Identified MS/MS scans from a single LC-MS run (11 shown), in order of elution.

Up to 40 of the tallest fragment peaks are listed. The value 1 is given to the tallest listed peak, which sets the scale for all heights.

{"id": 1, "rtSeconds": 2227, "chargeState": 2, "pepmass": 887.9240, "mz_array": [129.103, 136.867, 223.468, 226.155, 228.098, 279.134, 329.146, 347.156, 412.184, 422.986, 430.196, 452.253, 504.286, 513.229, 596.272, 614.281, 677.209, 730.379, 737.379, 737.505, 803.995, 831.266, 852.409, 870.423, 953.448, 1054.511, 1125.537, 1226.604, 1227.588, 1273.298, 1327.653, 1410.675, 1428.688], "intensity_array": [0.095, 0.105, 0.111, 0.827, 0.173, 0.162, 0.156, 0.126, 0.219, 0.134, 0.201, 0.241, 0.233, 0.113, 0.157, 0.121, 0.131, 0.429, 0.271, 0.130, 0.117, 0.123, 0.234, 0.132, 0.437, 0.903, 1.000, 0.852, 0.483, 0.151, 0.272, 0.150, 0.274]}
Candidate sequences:
1. SSATTTTATTDSTTSSVR: 0.90
PTMs: none; Error: +6.0 ppm
Peaks accounted for: {"1125.537": "y11", "1054.511": "y10", "1226.604": "y12", "953.448": "y9", "1428.688": "y14", "1327.653": "y13", "737.379": "y7", "852.409": "y8", "430.196": "b5-H2O", "228.098": "b3-H2O", "329.146": "b4-H2O", "1410.675": "y14-H2O", "347.156": "b4"}

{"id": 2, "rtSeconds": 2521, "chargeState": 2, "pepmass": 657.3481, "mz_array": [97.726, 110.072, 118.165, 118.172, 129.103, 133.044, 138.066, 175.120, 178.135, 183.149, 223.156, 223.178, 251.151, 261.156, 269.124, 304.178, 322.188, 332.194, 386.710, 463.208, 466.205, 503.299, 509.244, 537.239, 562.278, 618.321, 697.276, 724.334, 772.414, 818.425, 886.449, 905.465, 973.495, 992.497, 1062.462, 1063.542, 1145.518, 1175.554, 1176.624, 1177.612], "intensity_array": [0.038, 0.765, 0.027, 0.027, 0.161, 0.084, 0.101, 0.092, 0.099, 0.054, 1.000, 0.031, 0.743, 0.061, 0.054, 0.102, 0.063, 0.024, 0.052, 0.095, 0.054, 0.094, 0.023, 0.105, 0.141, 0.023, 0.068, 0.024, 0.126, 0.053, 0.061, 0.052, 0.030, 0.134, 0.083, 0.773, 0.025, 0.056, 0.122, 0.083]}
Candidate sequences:
1. HIASSSLDTNIR: 0.99
PTMs: none; Error: +6.2 ppm
Peaks accounted for: {"223.156": "a2", "1063.542": "y10", "110.072": "imm H", "251.151": "b2", "992.497": "y9", "1176.624": "y11", "304.178": "b3-H2O", "503.299": "y4", "175.120": "y1", "322.188": "b3", "818.425": "y7", "905.465": "y8", "618.321": "y5"}
Probably co-isolated: HGGVDAC(cam)QGDSGGPIVC(cam)QR, 3+, precursor 657.30. Ions: y3 463.208, b5 466.205, b6 537.239, y4 562.278, b7 697.276, y6 772.414, y9 973.495

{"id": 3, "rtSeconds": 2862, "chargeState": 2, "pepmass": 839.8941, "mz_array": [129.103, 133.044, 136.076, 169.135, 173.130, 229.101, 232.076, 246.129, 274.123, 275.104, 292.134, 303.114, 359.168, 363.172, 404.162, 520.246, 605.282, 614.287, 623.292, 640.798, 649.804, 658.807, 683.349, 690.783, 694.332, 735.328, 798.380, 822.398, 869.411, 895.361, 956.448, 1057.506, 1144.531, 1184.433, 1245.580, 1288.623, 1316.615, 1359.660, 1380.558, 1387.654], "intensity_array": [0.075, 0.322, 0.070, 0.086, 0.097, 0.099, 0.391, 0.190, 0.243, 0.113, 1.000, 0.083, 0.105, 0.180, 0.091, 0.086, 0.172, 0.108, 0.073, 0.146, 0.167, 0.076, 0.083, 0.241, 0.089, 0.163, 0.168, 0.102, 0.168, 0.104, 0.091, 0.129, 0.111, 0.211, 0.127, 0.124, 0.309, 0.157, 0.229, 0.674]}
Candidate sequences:
1. SDRPVQDASTSTAAC(cam)I: 0.99
PTMs: carbamidomethylation on C15; Error: +6.4 ppm
Peaks accounted for: {"292.134": "y2", "1387.654": "b14", "232.076": "int(AC(cam))", "133.044": "imm C(cam)", "1316.615": "b13", "274.123": "y2-H2O", "363.172": "y3", "798.380": "b7", "869.411": "b8", "649.804": "b13-H2O++", "1359.660": "a14", "1057.506": "b10", "1245.580": "b12", "1288.623": "a13", "1144.531": "b11", "614.287": "b12-H2O++", "359.168": "b3", "404.162": "int(TAAC(cam))", "956.448": "b9", "694.332": "b14++", "520.246": "b10-H2O++", "683.349": "b6", "303.114": "int(AAC(cam))", "658.807": "b13++", "623.292": "b12++"}

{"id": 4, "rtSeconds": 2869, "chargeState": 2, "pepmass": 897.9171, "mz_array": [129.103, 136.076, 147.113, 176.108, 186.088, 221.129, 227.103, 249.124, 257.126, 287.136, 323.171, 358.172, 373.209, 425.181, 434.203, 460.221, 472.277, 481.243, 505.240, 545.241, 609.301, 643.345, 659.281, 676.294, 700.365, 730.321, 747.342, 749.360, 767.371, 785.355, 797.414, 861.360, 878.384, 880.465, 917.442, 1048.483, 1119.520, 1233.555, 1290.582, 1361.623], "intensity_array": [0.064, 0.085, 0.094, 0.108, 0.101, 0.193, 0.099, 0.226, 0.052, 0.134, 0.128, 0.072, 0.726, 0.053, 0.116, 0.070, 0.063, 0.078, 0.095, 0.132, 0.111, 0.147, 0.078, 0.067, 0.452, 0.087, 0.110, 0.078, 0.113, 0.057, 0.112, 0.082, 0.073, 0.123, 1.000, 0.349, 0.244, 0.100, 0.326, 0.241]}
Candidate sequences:
1. FTGQAGNAMPTSC(cam)VPEK: 0.99
PTMs: carbamidomethylation on C13; Error: +6.7 ppm
Peaks accounted for: {"917.442": "y8", "373.209": "y3", "1048.483": "y9", "1290.582": "y12", "1119.520": "y10", "1361.623": "y13", "249.124": "b2", "221.129": "a2", "287.136": "int(TGQ)", "545.241": "b6-NH3", "434.203": "b4", "747.342": "b8", "186.088": "int(GQ)", "1233.555": "y11", "227.103": "int(PE)", "505.240": "b5", "147.113": "y1", "730.321": "b8-NH3", "861.360": "b9-NH3", "659.281": "b7-NH3", "878.384": "b9", "358.172": "int(TGQA)", "129.103": "y1-H2O", "472.277": "y4", "257.126": "int(GQA)"}

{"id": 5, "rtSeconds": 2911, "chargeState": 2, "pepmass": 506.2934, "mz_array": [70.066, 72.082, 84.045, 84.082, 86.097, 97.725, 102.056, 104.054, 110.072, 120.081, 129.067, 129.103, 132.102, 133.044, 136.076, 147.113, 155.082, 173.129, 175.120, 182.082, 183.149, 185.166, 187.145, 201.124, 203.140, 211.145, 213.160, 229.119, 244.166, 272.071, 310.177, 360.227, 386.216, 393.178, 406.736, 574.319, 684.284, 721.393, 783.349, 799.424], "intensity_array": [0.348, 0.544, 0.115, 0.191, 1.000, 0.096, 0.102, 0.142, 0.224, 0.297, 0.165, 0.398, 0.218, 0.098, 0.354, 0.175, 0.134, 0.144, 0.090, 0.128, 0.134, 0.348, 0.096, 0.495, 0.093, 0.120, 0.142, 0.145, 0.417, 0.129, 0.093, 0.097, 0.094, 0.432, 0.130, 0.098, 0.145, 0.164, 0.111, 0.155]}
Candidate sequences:
1. VLTIEPDPK: 0.90
PTMs: none; Error: +7.3 ppm
Peaks accounted for: {"86.097": "imm L/I", "72.082": "imm V", "244.166": "y2", "129.103": "y1-H2O", "185.166": "a2", "70.066": "imm P", "84.082": "imm K-NH3", "147.113": "y1", "799.424": "y7", "213.160": "b2", "84.045": "imm E-H2O", "102.056": "imm E"}

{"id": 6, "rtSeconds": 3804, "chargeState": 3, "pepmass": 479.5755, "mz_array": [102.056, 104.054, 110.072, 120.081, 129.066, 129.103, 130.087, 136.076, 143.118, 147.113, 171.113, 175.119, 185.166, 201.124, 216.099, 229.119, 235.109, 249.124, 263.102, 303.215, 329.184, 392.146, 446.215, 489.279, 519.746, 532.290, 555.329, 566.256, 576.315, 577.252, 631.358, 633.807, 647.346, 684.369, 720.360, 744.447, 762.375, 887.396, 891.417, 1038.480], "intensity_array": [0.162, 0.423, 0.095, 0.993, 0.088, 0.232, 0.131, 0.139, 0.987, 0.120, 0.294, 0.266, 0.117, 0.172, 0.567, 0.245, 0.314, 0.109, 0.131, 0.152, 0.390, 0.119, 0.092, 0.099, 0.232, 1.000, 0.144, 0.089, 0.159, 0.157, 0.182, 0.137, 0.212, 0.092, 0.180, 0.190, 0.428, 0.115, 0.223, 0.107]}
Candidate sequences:
1. AVLDFEDASGEKR: 0.99
PTMs: none; Error: +7.2 ppm
Peaks accounted for: {"120.081": "imm F", "143.118": "a2", "216.099": "int(ASG)", "762.375": "y7", "235.109": "int(DF-CO)", "171.113": "b2", "175.119": "y1", "229.119": "int(LD)", "519.746": "y9++", "891.417": "y8", "647.346": "y6", "201.124": "int(LD-CO)", "102.056": "imm E", "576.315": "y5", "303.215": "y2", "633.807": "y11++", "263.102": "int(DF)", "392.146": "int(DFE)", "1038.480": "y9", "489.279": "y4", "446.215": "y8++"}

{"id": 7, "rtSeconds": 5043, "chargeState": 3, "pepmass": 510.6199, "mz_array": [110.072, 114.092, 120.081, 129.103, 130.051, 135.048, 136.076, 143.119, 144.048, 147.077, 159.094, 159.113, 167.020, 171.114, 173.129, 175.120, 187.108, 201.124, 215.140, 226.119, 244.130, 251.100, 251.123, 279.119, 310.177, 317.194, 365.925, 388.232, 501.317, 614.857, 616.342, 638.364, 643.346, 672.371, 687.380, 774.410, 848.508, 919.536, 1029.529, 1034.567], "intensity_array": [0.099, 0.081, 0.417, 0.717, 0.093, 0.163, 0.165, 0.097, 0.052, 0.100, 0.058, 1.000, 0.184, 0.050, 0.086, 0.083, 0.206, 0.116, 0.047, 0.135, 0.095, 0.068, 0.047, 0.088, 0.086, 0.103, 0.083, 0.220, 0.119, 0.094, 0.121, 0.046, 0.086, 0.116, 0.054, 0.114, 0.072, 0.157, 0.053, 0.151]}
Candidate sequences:
1. SKALQDLSADLAAAR: 0.99
PTMs: none; Error: +11.1 ppm
Peaks accounted for: {"388.232": "y4", "616.342": "y6", "501.317": "y5", "774.410": "y8", "317.194": "y3", "643.346": "b6", "175.120": "y1", "687.380": "y7", "1029.529": "b10"}

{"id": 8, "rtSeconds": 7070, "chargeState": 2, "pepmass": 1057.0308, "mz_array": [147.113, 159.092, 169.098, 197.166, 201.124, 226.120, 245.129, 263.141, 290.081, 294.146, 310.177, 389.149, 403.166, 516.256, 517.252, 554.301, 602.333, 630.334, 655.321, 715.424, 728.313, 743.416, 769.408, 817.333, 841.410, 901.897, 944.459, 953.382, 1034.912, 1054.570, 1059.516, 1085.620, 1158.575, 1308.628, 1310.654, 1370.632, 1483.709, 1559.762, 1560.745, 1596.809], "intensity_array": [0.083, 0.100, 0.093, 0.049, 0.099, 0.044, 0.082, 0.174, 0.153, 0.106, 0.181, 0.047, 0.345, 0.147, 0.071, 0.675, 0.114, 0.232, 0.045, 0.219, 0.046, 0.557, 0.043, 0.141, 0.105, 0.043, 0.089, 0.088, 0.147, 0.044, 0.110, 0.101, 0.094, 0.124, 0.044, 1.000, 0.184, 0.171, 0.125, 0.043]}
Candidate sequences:
1. KVC(cam)ELLPDVDFQDPFYK: 0.99
PTMs: carbamidomethylation on C3; Error: +11.0 ppm
Peaks accounted for: {"1370.632": "y11", "554.301": "y4", "743.416": "b6", "403.166": "int(C(cam)EL)", "630.334": "b5", "715.424": "a6", "1483.709": "y12", "310.177": "y2", "1559.762": "b13", "290.081": "int(C(cam)E)", "516.256": "int(C(cam)ELL)", "1158.575": "y9", "944.459": "y7", "147.113": "y1", "245.129": "int(PF)", "517.252": "b4", "389.149": "int(VC(cam)E)", "1054.570": "b9", "1596.809": "y13"}

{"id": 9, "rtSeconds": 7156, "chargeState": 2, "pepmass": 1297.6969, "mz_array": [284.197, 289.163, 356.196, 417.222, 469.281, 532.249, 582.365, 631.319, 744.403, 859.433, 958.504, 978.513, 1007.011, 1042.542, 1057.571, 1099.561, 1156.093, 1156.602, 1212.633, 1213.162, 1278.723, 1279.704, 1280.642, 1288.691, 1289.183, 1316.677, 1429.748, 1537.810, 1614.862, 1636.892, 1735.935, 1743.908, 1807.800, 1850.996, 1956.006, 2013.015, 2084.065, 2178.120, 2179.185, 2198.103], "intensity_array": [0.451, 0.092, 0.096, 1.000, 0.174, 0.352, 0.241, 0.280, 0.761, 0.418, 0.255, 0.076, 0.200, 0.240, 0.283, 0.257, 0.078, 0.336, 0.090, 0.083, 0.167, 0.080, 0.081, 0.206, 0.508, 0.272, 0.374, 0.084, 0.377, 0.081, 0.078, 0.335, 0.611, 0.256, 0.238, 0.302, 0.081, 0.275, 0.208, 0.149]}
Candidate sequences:
1. VALINAGPDEGKLC(cam)VVVDLVDQNR: 0.99
PTMs: carbamidomethylation on C14; Error: +10.0 ppm
Peaks accounted for: {"417.222": "y3", "744.403": "y6", "1289.183": "precursor-NH3++", "284.197": "b3", "859.433": "y7", "1614.862": "y14", "1429.748": "y12", "532.249": "y4", "1743.908": "y15", "2013.015": "y18", "1057.571": "y9", "631.319": "y5", "2178.120": "b21", "1316.677": "y11", "1099.561": "y20++", "1850.996": "b18", "958.504": "y8", "582.365": "b6", "1042.542": "y19++", "1956.006": "y17", "1288.691": "precursor-H2O++", "1007.011": "y18++", "1278.723": "b13", "2198.103": "y20", "356.196": "int(INAG)", "289.163": "y2", "1212.633": "y22++", "1537.810": "b15", "1636.892": "b16", "2084.065": "y19", "1735.935": "b17", "1156.093": "y21++", "978.513": "y17++"}

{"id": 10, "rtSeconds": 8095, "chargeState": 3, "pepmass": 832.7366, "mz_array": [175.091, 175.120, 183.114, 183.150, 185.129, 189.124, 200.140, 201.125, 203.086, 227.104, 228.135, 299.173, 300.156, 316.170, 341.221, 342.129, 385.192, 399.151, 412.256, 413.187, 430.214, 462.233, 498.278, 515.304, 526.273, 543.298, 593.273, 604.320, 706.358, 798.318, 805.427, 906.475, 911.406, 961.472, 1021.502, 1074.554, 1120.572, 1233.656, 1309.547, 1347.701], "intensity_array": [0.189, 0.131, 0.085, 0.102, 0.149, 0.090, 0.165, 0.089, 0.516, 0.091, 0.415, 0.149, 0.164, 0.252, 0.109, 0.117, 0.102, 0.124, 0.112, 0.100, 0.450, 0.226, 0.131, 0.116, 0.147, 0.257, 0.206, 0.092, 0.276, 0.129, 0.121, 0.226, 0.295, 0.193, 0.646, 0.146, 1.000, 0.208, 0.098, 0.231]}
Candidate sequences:
1. NAVHC(cam)TDLPEDGLLEVEYFFK: 0.90
PTMs: carbamidomethylation on C5; Error: +8.0 ppm
Peaks accounted for: {"911.406": "b8", "961.472": "y7", "1074.554": "y8", "798.318": "b7", "1309.547": "b12", "604.320": "y4"}
Probably co-isolated: MALNIVDTVLMSAER, 2+, precursor 831.94. Ions: y1 175.120, b2 203.086, b3 316.170, b4 430.214, y4 462.233, b5 543.298, y5 593.273, y6 706.358, y7 805.427, y8 906.475, y9 1021.502, y10 1120.572, y11 1233.656, y12 1347.701

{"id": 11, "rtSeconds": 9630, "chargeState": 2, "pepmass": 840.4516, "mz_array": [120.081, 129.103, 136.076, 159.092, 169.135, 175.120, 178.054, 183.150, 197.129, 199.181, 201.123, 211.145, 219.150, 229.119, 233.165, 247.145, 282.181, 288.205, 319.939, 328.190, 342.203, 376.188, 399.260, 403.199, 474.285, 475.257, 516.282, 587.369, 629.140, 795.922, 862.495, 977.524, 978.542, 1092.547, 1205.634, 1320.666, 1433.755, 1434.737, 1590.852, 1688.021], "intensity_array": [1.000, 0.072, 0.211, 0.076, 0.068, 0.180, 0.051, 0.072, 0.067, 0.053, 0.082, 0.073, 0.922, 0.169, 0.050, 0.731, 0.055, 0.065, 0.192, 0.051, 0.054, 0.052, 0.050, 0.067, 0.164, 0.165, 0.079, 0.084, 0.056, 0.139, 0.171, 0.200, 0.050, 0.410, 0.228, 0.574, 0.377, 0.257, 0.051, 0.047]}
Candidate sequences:
1. FVIDLDDFQIWLR: 0.99
PTMs: none; Error: +10.0 ppm
Peaks accounted for: {"120.081": "imm F", "219.150": "a2", "247.145": "b2", "1320.666": "y10", "1092.547": "y8", "1433.755": "y11", "1205.634": "y9", "977.524": "y7", "175.120": "y1", "862.495": "y6", "229.119": "int(ID)", "475.257": "b4", "474.285": "y3", "587.369": "y4", "201.123": "int(ID-CO)", "159.092": "imm W", "288.205": "y2", "342.203": "int(IDL)", "328.190": "int(VID)"}

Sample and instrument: Sample source (organism): Nematostella vectensis. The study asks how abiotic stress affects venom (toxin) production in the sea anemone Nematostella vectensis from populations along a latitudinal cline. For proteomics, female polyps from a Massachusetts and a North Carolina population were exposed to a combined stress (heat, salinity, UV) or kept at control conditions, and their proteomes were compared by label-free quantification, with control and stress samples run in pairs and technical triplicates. Recorded for this sample: material: whole polyps (3 females pooled); strain: North Carolina population; treatment: control (20 °C, normal conditions). The proteins underwent trypsin digestion. Fragment spectra were generated by HCD and measured on Q Exactive.